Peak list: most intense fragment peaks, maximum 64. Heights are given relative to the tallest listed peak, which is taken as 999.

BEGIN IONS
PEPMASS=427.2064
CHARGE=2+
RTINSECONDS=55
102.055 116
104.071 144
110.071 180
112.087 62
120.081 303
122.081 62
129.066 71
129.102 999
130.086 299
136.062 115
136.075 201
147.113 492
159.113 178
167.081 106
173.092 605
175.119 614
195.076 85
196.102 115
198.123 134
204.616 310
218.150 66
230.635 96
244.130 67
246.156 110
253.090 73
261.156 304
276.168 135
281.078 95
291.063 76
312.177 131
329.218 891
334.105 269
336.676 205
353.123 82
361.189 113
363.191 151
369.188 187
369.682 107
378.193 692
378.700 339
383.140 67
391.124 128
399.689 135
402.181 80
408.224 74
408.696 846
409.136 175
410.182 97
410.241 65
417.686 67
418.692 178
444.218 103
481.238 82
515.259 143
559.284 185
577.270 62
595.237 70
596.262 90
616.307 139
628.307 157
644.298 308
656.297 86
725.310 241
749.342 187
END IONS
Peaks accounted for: y1+ +K 147.113, y4+ +NGY 481.238, y5+ +D 596.262, y6+ +E 725.310, y1-H2O+ 129.102, y1-NH3+ 130.086, p-NH3++ 418.692, E immonium 102.055, Y immonium 136.075
Possible peptides:
1. KEDNGYK (0.90)
Molecular formula: C36H56N10O14
Calculated mass: 852.3977 Da
Mass error: +0.6 ppm
Residues the ladder does not order: N4-Y6

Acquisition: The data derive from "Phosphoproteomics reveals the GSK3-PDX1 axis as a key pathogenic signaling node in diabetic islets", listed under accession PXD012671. The study's record names Homo sapiens and Mus musculus. Experimental condition: material: pancreatic islets. Digest: trypsin. Spectra were recorded on Q Exactive using HCD fragmentation.